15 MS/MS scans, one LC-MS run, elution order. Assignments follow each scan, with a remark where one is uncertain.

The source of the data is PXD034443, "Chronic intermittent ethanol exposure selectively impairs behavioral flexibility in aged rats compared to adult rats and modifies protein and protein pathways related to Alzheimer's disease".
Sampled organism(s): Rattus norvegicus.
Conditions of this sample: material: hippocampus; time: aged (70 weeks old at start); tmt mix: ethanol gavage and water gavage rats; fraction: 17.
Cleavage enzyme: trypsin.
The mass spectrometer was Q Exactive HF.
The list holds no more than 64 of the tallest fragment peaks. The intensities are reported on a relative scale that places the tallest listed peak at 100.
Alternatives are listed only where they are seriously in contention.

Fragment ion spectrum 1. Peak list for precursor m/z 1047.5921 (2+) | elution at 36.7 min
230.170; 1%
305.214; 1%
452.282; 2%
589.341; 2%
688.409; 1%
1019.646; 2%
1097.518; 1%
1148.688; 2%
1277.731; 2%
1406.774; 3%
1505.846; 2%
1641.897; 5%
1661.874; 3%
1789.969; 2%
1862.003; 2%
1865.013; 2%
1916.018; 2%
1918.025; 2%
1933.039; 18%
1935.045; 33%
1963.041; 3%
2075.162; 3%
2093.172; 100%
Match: (+304.21)-FHVEEEGK(+304.21)GK(+304.21) + a sodium ion in place of a proton (+21.982 Da) (site open) (prob. 40%)
Interpreted peaks:
intact tag: 305.214
b1: 452.282
b2: 589.341
b3: 688.409
b6: 1097.518
y5: 1148.688
y6: 1277.731
y7: 1406.774
y8: 1505.846

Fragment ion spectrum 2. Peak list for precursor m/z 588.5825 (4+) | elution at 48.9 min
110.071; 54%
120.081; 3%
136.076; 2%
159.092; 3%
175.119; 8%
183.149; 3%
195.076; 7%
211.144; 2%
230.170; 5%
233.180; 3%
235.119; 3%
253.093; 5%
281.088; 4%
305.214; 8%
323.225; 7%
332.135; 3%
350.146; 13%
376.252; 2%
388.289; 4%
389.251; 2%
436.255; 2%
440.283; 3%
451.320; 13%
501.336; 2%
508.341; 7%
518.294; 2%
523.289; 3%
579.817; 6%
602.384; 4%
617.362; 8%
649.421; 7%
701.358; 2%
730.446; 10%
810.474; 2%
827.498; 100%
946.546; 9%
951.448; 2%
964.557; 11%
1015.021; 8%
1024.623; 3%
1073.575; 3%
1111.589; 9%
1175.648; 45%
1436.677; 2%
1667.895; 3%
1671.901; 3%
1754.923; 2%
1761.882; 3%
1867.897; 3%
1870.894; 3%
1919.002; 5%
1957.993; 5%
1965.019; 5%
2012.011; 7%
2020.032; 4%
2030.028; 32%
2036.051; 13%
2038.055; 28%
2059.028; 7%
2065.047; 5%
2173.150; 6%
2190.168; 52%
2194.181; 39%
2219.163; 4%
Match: (+304.21)-MSPK(+304.21)PELTEEQK(+304.21), carrying a sodium ion in place of a proton (+21.982 Da) at an undetermined site (prob. 30%)
Interpreted peaks:
intact tag: 305.214
b1: 436.255
y1: 451.320
b2: 523.289
y6: 1073.575
b10-H2O: 1754.923

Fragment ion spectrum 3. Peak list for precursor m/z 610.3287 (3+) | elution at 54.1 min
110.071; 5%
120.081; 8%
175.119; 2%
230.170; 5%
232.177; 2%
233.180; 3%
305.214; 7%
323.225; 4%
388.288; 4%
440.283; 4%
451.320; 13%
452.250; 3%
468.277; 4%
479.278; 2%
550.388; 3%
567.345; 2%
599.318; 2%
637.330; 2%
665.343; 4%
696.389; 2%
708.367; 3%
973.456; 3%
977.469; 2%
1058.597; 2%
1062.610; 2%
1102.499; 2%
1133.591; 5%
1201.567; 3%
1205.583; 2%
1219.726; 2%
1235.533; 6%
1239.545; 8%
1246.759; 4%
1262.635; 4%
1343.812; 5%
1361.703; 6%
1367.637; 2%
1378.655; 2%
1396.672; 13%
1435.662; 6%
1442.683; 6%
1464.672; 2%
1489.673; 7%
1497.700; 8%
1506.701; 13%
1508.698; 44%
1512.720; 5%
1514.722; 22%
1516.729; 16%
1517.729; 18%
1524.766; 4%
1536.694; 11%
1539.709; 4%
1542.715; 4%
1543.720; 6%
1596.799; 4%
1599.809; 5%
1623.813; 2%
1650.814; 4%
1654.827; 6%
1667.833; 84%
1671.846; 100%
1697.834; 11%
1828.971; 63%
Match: no peptide assigned

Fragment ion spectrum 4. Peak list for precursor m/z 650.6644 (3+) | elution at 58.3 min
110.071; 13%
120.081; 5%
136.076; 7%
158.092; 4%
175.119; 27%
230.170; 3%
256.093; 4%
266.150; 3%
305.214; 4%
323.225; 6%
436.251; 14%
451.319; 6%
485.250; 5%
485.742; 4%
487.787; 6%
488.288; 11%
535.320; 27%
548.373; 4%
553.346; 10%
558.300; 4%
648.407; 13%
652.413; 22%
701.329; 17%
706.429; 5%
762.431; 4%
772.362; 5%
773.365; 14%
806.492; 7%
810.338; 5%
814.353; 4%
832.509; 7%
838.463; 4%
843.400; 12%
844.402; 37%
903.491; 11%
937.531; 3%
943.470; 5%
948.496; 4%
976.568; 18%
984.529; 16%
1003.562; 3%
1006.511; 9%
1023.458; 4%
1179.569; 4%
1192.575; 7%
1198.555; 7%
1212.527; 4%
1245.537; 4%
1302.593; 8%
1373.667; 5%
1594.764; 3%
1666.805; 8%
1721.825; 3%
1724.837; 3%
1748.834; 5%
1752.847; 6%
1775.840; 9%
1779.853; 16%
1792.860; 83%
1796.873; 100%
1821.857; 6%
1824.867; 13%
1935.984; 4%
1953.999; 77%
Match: (+304.21)-MVIGM(+57.02)DVAASEFYR (prob. 45%); alternatively (+304.21)-MVIGMD(+57.02)VAASEFYR (prob. 25%)
Interpreted peaks, assuming the first:
immonium F: 120.081
immonium Y: 136.076
y1-NH3: 158.092
y1: 175.119
intact tag: 305.214
b1: 436.251
y3: 485.250
b2: 535.320
b3: 648.407
y5: 701.329
y6: 772.362
y7: 843.400
y10: 1245.537
y11: 1302.593
b12-H2O: 1594.764
b13: 1775.840

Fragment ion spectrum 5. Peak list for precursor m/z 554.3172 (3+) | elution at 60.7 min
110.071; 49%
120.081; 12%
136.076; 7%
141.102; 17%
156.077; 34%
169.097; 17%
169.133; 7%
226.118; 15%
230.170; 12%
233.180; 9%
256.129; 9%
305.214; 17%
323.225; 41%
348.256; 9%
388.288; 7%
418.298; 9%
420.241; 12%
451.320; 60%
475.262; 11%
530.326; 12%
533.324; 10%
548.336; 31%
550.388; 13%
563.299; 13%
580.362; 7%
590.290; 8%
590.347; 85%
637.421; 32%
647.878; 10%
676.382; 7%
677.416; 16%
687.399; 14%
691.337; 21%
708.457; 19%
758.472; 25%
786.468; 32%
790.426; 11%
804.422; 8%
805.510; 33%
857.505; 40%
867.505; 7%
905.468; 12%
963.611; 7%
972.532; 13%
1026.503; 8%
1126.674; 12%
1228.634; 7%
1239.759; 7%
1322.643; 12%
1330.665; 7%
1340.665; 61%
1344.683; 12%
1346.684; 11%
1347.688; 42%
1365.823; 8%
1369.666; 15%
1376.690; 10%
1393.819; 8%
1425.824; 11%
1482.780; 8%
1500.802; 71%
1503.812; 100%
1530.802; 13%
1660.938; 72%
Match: (+304.21)-QELEAELAK(+304.21) plus a sodium ion in place of a proton (+21.982 Da), site not determined (prob. 30%)
Interpreted peaks:
intact tag: 305.214
y1: 451.320
y4: 786.468
y5: 857.505
b6: 1026.503
parent: 1660.938

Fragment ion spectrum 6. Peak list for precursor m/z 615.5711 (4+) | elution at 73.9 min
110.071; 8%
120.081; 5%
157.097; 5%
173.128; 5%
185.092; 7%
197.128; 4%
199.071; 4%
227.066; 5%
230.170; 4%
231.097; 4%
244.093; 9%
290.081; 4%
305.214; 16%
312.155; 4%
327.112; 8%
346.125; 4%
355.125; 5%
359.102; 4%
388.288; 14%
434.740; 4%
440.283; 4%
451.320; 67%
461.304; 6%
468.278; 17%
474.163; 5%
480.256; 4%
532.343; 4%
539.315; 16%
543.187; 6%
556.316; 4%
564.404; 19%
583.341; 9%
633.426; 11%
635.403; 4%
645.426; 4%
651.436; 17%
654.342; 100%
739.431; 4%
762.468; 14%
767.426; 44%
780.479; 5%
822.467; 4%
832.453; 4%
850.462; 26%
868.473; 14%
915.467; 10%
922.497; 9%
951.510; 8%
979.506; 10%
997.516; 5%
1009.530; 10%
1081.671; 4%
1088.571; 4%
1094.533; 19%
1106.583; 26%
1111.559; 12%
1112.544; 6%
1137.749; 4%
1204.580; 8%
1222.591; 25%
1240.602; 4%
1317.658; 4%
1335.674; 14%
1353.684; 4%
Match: (+304.21)-YADLTEDQLPS(-18.01)C(+57.02)ESLK(+304.21) (prob. 45%); alternatively (+304.21)-YADLTEDQLPSC(+57.02)E(-18.01)SLK(+304.21) (prob. 40%); alternatively (+304.21)-YADLTEDQLPSC(+57.02)ES(-18.01)LK(+304.21) (prob. 5%)
Interpreted peaks, assuming the first:
internal-TE: 231.097
internal-DQ: 244.093
internal-C(+57.02)E: 290.081
intact tag: 305.214
internal-PS(-18.01)C(+57.02): 327.112
internal-TED: 346.125
internal-S(-18.01)C(+57.02)E: 359.102
a1: 440.283
y1: 451.320
b1: 468.278
b2: 539.315
internal-PS(-18.01)C(+57.02)ES: 543.187
y2: 564.404
y3-H2O: 633.426
y3: 651.436
b3: 654.342
a4: 739.431
y4-H2O: 762.468
b4: 767.426
y4: 780.479
b5-H2O: 850.462
b5: 868.473
y5-H2O: 922.497
b6-H2O: 979.506
b6: 997.516
y6: 1009.530
y7-H2O: 1088.571
b7-H2O: 1094.533
y7: 1106.583
b7: 1112.544
b8-H2O: 1222.591
b8: 1240.602
b9-H2O: 1335.674
b9: 1353.684

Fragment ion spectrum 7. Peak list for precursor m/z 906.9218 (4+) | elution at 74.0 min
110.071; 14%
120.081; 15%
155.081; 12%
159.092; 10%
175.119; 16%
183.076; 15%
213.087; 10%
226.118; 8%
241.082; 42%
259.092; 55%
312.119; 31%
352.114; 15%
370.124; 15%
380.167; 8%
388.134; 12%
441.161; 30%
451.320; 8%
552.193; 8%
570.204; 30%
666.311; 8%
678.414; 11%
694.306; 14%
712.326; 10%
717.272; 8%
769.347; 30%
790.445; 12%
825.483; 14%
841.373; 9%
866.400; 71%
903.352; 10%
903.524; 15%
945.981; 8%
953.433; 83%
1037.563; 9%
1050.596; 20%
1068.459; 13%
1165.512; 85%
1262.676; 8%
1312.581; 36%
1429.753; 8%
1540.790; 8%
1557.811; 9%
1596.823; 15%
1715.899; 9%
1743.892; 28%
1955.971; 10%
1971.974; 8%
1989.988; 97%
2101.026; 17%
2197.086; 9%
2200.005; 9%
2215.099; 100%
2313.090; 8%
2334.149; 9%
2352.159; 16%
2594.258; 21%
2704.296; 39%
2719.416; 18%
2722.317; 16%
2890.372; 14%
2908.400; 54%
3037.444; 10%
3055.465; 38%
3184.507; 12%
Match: (+304.21)-QAEEEFWQN(-17.03)QHPQPYIFPDSPGGTSYER (prob. 10%); alternatively (+304.21)-QAEEEFWQNQHPQ(-17.03)PYIFPDSPGGTSYER (prob. 5%); alternatively (+304.21)-QAEEEFWQNQ(-17.03)HPQPYIFPDSPGGTSYER (prob. 5%); alternatively (+304.21)-QAEEEFWQ(-17.03)NQHPQPYIFPDSPGGTSYER (prob. 5%)
Interpreted peaks, assuming the first:
immonium H: 110.071
immonium F: 120.081
immonium W: 159.092
y1: 175.119
internal-EEE-H2O: 370.124
internal-EEE: 388.134
y6: 712.326
y7: 769.347
y8: 866.400
y9: 953.433
y10: 1068.459
y11: 1165.512
y12: 1312.581
b15: 2200.005
b16: 2313.090

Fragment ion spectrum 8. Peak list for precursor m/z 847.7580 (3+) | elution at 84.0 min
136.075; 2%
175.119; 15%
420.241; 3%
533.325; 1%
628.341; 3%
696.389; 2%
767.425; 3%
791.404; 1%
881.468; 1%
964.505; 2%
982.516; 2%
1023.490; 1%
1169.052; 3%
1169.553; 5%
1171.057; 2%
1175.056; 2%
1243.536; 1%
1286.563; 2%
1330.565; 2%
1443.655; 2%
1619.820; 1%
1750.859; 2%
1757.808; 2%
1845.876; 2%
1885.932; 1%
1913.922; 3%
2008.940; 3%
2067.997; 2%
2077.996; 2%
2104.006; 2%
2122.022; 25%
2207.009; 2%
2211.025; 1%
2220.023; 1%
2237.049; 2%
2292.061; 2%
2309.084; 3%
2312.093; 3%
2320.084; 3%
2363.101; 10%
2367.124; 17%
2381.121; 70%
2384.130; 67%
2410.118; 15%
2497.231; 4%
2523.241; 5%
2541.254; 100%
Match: not identified

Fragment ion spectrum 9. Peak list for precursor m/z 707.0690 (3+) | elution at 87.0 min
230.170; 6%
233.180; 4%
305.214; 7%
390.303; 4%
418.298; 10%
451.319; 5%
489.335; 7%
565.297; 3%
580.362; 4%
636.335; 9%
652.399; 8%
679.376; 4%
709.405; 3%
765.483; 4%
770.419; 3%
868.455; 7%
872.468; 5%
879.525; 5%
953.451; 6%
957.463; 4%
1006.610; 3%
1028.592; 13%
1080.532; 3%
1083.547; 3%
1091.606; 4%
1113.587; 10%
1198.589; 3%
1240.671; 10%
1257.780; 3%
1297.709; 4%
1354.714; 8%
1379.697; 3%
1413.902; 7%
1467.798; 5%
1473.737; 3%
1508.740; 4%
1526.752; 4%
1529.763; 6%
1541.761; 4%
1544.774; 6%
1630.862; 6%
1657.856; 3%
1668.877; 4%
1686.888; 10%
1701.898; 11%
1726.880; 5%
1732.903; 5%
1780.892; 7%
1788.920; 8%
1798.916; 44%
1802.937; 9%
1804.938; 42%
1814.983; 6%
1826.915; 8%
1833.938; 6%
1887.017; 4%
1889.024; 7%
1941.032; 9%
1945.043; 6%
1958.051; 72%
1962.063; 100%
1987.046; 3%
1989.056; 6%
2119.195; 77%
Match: (+304.21)-LAYINPDLALEEK(+304.21), carrying a sodium ion in place of a proton (+21.982 Da) at an undetermined site (prob. 90%)
Interpreted peaks:
intact tag: 305.214
a1: 390.303
b1: 418.298
y1: 451.319
b2: 489.335
y2: 580.362
b3: 652.399
y3: 709.405
b4: 765.483
b5: 879.525
y6: 1006.610
b7: 1113.587
y8: 1240.671
b9: 1297.709
y9: 1354.714
y10: 1467.798
y11: 1630.862
b12: 1668.877
y12: 1701.898
parent: 2119.195

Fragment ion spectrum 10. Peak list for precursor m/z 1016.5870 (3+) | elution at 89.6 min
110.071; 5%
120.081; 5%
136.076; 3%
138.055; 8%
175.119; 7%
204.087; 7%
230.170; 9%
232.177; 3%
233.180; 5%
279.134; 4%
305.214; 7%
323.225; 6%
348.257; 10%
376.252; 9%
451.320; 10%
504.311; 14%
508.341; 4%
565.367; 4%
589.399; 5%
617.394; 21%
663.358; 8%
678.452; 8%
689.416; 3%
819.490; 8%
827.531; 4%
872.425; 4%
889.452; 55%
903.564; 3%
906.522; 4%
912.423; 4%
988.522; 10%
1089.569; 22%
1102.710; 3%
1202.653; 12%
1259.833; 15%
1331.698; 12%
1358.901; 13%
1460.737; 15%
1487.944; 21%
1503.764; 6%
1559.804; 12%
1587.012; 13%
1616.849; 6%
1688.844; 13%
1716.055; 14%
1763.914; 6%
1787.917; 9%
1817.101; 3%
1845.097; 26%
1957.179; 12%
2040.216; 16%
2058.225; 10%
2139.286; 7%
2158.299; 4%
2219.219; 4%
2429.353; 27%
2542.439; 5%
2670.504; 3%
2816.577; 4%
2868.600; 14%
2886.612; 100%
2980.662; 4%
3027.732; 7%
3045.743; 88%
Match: (+304.21)-AQLPLK(+304.21)VEVEEITVPENFVQR as its M+1 isotope (prob. 99%)
Mods: a TMTpro tag on the N-terminus and a TMTpro tag on K6
Intensity explained: 46%
Order taken from the database: P4-L5, P15-E16, N17-Q20
Interpreted peaks:
immonium F: 120.081
y1: 175.119
intact tag: 305.214
a1: 348.257
b1: 376.252
b2: 504.311
a3: 589.399
b3: 617.394
y5: 663.358
b5: 827.531
y7-NH3: 872.425
y7: 889.452
y8: 988.522
y9: 1089.569
y10: 1202.653
b6: 1259.833
y11: 1331.698
b7: 1358.901
y12: 1460.737
b8: 1487.944
y13: 1559.804
b9: 1587.012
y14: 1688.844
b10: 1716.055
y15: 1787.917
a11: 1817.101
b11: 1845.097
b14: 2158.299

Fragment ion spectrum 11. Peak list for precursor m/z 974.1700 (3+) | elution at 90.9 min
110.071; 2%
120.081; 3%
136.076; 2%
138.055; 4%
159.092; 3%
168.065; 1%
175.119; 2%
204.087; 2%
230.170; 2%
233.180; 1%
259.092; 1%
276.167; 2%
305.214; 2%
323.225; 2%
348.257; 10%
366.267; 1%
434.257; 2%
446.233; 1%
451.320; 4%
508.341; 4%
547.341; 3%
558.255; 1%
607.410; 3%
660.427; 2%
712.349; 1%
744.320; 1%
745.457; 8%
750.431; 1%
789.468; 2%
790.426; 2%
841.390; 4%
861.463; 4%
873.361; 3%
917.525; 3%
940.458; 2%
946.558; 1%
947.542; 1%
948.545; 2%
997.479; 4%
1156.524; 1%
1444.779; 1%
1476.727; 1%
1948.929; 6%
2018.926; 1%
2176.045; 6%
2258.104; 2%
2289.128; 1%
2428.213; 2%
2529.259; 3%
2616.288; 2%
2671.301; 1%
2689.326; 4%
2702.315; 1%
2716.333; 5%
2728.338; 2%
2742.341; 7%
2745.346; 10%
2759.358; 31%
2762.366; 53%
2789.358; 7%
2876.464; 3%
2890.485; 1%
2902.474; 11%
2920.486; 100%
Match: (+304.21)-STGLSVFNGGTELQNQTDLLSLSGR + a sodium ion in place of a proton (+21.982 Da) (site open) (prob. 40%)
Interpreted peaks:
immonium F: 120.081
y1: 175.119
intact tag: 305.214
y7: 745.457
b5: 750.431
y13: 1444.779
b12: 1476.727
b18: 2176.045
y21: 2258.104
b19: 2289.128
y23: 2428.213
y24: 2529.259
parent: 2920.486

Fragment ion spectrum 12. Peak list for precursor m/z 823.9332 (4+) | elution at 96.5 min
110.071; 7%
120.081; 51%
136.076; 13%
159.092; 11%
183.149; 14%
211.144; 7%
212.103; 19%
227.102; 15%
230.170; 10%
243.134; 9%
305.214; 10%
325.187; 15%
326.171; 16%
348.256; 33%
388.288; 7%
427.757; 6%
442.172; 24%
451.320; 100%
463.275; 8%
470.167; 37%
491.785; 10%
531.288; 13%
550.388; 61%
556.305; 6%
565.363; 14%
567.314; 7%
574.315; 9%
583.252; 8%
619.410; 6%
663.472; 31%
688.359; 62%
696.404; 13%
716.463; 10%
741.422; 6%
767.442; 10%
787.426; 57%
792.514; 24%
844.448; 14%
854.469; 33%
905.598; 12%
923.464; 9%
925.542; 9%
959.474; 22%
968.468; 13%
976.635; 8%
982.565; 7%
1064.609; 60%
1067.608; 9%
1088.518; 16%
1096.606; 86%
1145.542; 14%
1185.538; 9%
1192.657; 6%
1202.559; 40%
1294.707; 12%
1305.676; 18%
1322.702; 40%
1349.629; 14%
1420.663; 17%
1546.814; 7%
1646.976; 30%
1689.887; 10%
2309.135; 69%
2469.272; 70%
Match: (+304.21)-DAT(-18.01)NVGDEGGFAPNILENSEALELVK(+304.21) (prob. 60%); alternatively (+304.21)-D(-18.01)ATNVGDEGGFAPNILENSEALELVK(+304.21) (prob. 30%)
Interpreted peaks, assuming the first:
immonium F: 120.081
internal-PN: 212.103
internal-LE: 243.134
intact tag: 305.214
internal-PNI: 325.187
y1: 451.320
y2: 550.388
b3-H2O: 556.305
internal-PNILE: 567.314
b3: 574.315
y3: 663.472
b4: 688.359
b5: 787.426
y4: 792.514
b6: 844.448
y5: 905.598
b7: 959.474
y6: 976.635
b8: 1088.518
b9: 1145.542
b10-NH3: 1185.538
b10: 1202.559
b11: 1349.629
b12: 1420.663

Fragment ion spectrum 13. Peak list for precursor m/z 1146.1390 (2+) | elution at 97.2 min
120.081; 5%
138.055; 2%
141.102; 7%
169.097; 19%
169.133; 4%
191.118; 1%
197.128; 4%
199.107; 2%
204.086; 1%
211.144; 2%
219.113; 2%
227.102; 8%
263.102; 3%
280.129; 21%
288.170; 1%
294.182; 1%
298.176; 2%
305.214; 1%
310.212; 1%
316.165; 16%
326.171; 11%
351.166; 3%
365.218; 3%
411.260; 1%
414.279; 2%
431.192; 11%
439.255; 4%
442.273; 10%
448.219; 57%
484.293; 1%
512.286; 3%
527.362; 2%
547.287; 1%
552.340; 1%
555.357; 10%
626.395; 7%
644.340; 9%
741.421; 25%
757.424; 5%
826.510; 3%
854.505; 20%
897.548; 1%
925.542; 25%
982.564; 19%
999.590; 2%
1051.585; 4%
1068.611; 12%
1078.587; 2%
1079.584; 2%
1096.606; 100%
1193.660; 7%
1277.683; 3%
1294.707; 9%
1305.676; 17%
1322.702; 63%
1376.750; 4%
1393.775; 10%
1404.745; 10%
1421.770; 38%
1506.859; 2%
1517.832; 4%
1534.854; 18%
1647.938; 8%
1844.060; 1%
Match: (+304.21)-HIADLAGNPEVILPVPAFN (prob. 99%)
Mods: a TMTpro tag on the N-terminus
Intensity explained: 97%
Order taken from the database: F18-N19
Interpreted peaks:
immonium F: 120.081
internal-PA-CO: 141.102
internal-PA: 169.097
internal-PV-CO: 169.133
internal-AF-CO: 191.118
internal-PV: 197.128
internal-PE-CO: 199.107
internal-LP: 211.144
internal-AF: 219.113
internal-PE: 227.102
y2-NH3: 263.102
y2: 280.129
internal-PVP: 294.182
intact tag: 305.214
internal-LPV: 310.212
internal-PAF: 316.165
internal-PEV: 326.171
y3: 351.166
internal-PVPA: 365.218
a1: 414.279
y4-NH3: 431.192
internal-PEVI: 439.255
b1: 442.273
y4: 448.219
internal-PVPAF: 512.286
a2: 527.362
y5: 547.287
internal-PEVIL: 552.340
b2: 555.357
b3: 626.395
y6: 644.340
b4: 741.421
y7: 757.424
a5: 826.510
b5: 854.505
a6: 897.548
b6: 925.542
b7: 982.564
a8: 1068.611
b8-H2O: 1078.587
b8-NH3: 1079.584
b8: 1096.606
b9: 1193.660
a10: 1294.707
b10-NH3: 1305.676
b10: 1322.702
a11: 1393.775
b11-NH3: 1404.745
b11: 1421.770
a12: 1506.859
b12-NH3: 1517.832
b12: 1534.854
b13: 1647.938
b15: 1844.060

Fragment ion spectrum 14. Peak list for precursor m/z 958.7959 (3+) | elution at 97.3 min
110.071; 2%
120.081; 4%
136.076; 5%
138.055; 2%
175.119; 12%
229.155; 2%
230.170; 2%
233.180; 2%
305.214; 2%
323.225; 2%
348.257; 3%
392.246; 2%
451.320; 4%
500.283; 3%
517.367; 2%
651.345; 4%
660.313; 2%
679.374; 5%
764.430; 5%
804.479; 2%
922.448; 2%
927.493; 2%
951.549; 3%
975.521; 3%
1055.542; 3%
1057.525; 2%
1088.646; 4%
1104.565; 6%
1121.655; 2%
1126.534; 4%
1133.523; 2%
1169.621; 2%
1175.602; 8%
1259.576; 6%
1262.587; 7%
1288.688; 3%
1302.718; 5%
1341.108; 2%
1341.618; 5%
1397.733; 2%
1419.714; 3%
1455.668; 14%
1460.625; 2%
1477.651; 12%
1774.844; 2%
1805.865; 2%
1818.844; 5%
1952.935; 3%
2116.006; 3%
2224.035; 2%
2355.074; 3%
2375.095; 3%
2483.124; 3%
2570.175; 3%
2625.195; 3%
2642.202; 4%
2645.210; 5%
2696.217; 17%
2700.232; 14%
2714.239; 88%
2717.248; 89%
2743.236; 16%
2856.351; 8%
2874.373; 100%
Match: (+304.21)-SQMIYEIIDNSQGFYVC(+57.02)PVER plus a sodium ion in place of a proton (+21.982 Da), site not determined (prob. 90%)
Interpreted peaks:
immonium F: 120.081
immonium Y: 136.076
y1: 175.119
intact tag: 305.214
b1: 392.246
y4: 500.283
b3: 651.345
y5: 660.313
b4: 764.430
y7: 922.448
b5: 927.493
y9: 1126.534
b7: 1169.621
y11: 1341.618
b9: 1419.714
y12: 1455.668
b13: 1805.865
y15: 1818.844
b14: 1952.935
b15: 2116.006
y18: 2224.035
y19: 2355.074
b17: 2375.095
y20: 2483.124
parent: 2874.373

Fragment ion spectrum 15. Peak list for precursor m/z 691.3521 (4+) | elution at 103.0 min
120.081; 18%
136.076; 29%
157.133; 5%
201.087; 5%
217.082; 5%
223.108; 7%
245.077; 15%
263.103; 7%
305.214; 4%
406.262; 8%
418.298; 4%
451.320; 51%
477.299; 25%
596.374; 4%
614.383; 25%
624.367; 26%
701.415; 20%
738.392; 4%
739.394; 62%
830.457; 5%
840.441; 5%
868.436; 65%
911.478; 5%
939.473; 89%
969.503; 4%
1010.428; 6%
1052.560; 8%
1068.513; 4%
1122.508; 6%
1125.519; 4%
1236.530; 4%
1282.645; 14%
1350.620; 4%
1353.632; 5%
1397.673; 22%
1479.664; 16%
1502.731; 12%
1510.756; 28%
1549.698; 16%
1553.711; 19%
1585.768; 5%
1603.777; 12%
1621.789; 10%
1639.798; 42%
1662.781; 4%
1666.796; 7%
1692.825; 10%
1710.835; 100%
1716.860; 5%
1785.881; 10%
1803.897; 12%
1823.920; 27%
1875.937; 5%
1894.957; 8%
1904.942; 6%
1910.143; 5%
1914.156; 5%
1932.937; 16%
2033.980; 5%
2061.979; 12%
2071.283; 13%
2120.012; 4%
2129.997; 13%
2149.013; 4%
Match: (+304.21)-TAFDEAIAELDTLSEESYK(+304.21) + a sodium ion in place of a proton (+21.982 Da) (site open) (prob. 90%)
Interpreted peaks:
immonium F: 120.081
immonium Y: 136.076
internal-EA: 201.087
internal-SE: 217.082
internal-DE: 245.077
internal-FD: 263.103
intact tag: 305.214
b1: 406.262
y1: 451.320
b2: 477.299
a3: 596.374
y2: 614.383
b3: 624.367
y3: 701.415
b4: 739.394
y4: 830.457
a5: 840.441
b5: 868.436
a6: 911.478
b6: 939.473
b7: 1052.560
y9: 1397.673
b11: 1502.731
y10: 1510.756
b12-H2O: 1585.768
b12: 1603.777
y11-H2O: 1621.789
y11: 1639.798
y12-H2O: 1692.825
y12: 1710.835
b13: 1716.860
b14-H2O: 1785.881
b14: 1803.897
y13: 1823.920
y14: 1894.957
a15: 1904.942
b15: 1932.937
a16: 2033.980
b16: 2061.979
b17: 2149.013